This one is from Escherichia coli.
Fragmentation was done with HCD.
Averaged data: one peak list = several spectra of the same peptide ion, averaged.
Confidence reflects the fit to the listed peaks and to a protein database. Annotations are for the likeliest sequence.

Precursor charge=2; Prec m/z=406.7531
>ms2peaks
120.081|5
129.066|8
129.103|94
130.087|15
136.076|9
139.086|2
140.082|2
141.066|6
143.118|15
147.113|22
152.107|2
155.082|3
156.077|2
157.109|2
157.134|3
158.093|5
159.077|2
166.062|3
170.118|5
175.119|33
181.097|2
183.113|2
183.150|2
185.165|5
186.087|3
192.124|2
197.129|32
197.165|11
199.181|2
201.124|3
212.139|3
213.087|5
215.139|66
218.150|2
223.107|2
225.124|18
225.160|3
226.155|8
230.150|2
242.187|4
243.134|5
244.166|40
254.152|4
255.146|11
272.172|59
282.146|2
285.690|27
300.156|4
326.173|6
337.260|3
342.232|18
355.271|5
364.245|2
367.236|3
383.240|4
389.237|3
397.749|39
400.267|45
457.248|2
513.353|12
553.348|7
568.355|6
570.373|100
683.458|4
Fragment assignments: 175.119 is y1 +R, 272.172 is y2 +P, 400.267 is y3 +K, 513.353 is y4 +L, 570.373 is y5 +G, 285.690 is y5^2, 683.458 is y6 +L, 342.232 is y6^2, 243.134 is b2 +EL, 300.156 is b3 +G, 157.109 is y1-H2O, 158.093 is y1-NH3, 255.146 is y2-NH3, 383.240 is y3-NH3, 553.348 is y5-NH3, 225.124 is b2-H2O, 282.146 is b3-H2O, 215.139 is a2, 397.749 is p-H2O^2, 226.155 is KP internal, 242.187 is LK internal
Leading candidate: ELGLKPR
Chance of being right: 0.99
Competing matches: none
Modifications: none
Molecular formula: C36H65N11O10
Calculated mass: 811.4916 Da
Matched intensity: 57%
From protein: 3-ketoacyl-CoA thiolase FadA (fadA, P21151)
Protein positions: 258-264
Organism: Escherichia coli
Residues the ladder does not order: none